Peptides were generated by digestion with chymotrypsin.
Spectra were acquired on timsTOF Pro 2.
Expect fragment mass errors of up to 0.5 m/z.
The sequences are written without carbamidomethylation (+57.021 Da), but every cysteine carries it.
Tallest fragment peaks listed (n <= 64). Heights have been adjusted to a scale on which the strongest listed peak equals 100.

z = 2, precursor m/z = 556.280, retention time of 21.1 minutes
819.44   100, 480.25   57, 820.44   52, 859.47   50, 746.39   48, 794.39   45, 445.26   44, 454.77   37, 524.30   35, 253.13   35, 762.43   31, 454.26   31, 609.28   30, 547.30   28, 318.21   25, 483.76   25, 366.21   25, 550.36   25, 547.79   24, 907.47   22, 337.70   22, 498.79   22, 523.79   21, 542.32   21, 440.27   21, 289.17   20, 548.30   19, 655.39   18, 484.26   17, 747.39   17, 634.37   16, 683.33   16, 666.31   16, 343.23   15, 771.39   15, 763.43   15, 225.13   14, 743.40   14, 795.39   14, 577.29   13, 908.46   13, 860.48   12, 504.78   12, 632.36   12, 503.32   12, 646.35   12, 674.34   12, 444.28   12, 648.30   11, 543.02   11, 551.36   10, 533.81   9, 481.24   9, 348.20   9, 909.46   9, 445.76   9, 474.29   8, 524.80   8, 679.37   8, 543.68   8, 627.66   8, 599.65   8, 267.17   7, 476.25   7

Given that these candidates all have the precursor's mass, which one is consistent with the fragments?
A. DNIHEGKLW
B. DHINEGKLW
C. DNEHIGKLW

The answer is DHINEGKLW, option B. A count of matched b and y ions gives 11 for A, 14 for B and 8 for C.

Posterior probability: 0.99
Explained peaks:
mz,ion
318.21,y2
503.32,y4
632.36,y5
746.39,y6
859.47,y7
498.79,y8^2+
253.13,b2
366.21,b3
480.25,b4
609.28,b5
666.31,b6
794.39,b7
907.47,b8
454.26,b8^2+
348.20,b3-H2O
648.30,b6-H2O
225.13,a2
547.30,precursor-H2O^2+
481.24,b4 isotope
747.39,y6 isotope
795.39,b7 isotope
860.48,y7 isotope
908.46,b8 isotope